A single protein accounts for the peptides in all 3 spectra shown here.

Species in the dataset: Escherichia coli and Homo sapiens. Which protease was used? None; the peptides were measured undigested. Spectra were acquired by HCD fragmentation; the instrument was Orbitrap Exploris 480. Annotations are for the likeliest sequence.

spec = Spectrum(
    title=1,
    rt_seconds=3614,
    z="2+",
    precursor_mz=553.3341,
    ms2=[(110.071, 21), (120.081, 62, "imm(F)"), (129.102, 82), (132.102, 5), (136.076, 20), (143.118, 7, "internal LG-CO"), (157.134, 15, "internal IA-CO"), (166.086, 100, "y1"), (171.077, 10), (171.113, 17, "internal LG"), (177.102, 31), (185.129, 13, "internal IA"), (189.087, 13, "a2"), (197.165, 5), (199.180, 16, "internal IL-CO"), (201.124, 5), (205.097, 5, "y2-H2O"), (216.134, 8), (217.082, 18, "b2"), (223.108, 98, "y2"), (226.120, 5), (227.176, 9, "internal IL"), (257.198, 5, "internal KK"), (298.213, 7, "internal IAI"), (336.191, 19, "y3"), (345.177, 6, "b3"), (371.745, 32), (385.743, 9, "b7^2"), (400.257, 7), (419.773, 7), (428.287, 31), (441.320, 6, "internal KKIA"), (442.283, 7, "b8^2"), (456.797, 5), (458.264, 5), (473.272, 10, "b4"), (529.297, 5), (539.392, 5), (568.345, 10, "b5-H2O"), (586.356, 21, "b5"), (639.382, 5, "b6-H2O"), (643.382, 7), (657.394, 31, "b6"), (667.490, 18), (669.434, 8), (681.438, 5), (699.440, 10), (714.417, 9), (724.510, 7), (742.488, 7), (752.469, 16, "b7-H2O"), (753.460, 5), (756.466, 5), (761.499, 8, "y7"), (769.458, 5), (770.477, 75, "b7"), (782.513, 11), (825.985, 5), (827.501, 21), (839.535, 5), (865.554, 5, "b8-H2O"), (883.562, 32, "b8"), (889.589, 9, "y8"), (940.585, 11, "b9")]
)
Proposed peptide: TDKKIAILGF
Chance of being right: 0.99

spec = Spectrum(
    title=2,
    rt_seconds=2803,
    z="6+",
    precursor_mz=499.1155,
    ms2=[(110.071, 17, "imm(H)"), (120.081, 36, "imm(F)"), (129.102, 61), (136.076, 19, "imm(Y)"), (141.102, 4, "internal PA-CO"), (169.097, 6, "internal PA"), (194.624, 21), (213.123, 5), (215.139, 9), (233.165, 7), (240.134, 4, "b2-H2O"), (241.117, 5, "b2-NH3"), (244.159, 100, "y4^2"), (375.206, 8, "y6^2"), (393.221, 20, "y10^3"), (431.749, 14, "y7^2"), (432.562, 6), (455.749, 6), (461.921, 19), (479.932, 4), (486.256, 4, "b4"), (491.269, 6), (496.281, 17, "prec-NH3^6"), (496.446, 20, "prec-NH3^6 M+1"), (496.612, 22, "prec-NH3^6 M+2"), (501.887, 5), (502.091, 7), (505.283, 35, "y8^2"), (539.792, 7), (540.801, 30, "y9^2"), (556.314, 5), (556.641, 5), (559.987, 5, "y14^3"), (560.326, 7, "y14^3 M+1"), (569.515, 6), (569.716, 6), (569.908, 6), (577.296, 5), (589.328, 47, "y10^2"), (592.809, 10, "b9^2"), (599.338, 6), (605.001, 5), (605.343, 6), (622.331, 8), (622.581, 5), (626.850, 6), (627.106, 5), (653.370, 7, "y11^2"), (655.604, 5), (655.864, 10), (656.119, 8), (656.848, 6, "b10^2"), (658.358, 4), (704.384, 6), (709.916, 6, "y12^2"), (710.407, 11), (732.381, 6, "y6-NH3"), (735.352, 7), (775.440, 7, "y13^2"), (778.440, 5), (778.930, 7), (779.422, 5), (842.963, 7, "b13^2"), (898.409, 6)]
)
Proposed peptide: KELDYERIHKKMLKPAFIFDGRRV
Chance of being right: 0.99

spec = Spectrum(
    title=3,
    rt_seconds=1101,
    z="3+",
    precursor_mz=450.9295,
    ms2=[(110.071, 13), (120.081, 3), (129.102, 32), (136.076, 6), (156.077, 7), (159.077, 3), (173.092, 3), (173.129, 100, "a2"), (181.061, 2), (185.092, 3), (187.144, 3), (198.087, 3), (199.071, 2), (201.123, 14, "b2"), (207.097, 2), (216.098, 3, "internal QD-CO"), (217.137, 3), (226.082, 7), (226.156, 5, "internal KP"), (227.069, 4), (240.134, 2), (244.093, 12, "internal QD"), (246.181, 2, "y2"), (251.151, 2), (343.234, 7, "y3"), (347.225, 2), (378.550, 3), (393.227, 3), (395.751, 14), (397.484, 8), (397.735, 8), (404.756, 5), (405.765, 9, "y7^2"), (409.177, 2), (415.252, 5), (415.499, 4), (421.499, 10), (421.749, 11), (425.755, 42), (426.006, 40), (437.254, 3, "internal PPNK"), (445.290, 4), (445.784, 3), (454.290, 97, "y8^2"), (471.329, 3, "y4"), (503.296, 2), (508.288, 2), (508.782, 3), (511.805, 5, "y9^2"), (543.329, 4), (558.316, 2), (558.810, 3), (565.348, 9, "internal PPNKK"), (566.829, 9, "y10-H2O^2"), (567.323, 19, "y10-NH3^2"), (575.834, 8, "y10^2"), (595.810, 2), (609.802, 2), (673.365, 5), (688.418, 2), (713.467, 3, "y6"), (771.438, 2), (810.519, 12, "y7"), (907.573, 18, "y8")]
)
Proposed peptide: SLQDPPNKKPKV
Chance of being right: 0.99

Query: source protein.
UDP-glucose 6-dehydrogenase (UGDH, O60701, Homo sapiens).

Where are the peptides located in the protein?
TDKKIAILGF (327-336), KELDYERIHKKMLKPAFIFDGRRV (421-444), SLQDPPNKKPKV (483-494).

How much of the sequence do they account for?
In residues: 46 of 494, or 9%.